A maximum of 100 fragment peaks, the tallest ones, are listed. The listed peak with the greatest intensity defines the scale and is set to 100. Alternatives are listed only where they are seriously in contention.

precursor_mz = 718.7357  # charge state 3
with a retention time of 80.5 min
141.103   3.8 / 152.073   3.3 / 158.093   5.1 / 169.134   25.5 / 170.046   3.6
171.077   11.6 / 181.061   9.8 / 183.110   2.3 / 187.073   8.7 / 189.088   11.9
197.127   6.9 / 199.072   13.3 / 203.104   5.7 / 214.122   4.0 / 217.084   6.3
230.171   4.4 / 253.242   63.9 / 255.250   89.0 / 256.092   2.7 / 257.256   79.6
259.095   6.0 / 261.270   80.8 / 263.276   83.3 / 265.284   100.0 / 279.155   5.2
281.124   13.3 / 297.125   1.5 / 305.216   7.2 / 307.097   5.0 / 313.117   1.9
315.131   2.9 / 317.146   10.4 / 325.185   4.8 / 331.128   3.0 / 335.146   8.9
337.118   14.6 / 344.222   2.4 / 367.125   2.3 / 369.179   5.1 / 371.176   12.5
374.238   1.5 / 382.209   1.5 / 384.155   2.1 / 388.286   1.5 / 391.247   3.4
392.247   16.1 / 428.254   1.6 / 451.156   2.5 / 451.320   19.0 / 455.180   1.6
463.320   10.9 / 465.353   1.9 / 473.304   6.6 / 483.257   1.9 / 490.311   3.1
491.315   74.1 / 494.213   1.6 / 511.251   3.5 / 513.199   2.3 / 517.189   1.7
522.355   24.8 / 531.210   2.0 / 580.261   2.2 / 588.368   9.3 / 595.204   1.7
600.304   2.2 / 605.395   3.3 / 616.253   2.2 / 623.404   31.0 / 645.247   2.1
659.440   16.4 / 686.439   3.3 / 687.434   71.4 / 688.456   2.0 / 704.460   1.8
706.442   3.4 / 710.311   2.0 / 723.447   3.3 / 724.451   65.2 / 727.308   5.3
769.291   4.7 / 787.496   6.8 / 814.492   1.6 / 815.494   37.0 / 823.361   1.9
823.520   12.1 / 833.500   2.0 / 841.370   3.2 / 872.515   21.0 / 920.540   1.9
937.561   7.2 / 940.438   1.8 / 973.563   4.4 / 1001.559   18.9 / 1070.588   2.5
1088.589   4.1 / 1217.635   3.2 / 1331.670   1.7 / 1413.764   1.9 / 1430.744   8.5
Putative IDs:
* [+304.2071]-SVPVQGESENVTTAK[+304.2071] 99%
Error: +1.3 ppm | Share of listed intensity explained: 39% | Backbone bonds with an ion: 14 of 14 | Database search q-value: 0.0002 | Residues the ladder does not order: none
Interpreted peaks:
| m/z | ion |
|---|---|
| 305.216 | intact tag |
| 315.131 | int QGE |
| 325.185 | int PVQ |
| 382.209 | int PVQG |
| 392.247 | b1 |
| 451.320 | y1 |
| 463.320 | a2 |
| 473.304 | b2-H2O |
| 491.315 | b2 |
| 511.251 | int PVQGE |
| 522.355 | y2 |
| 588.368 | b3 |
| 605.395 | y3-H2O |
| 623.404 | y3 |
| 659.440 | a4 |
| 687.434 | b4 |
| 706.442 | y4-H2O |
| 724.451 | y4 |
| 787.496 | a5 |
| 815.494 | b5 |
| 823.520 | y5 |
| 872.515 | b6 |
| 920.540 | y6-NH3 |
| 937.561 | y6 |
| 973.563 | a7 |
| 1001.559 | b7 |
| 1070.588 | b8-H2O |
| 1088.589 | b8 |
| 1217.635 | b9 |
| 1331.670 | b10 |
| 1430.744 | b11 |

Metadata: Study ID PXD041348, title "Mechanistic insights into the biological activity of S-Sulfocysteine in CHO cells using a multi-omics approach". organism=Cricetulus griseus. Experimental condition: run type: fraction series; strain: CHO-K1 GS; material: cells; extract: tryptic peptides, high pH reversed-phase fraction; fraction: fraction 2. Digestion protease: trypsin. Instrument for these spectra: timsTOF Pro.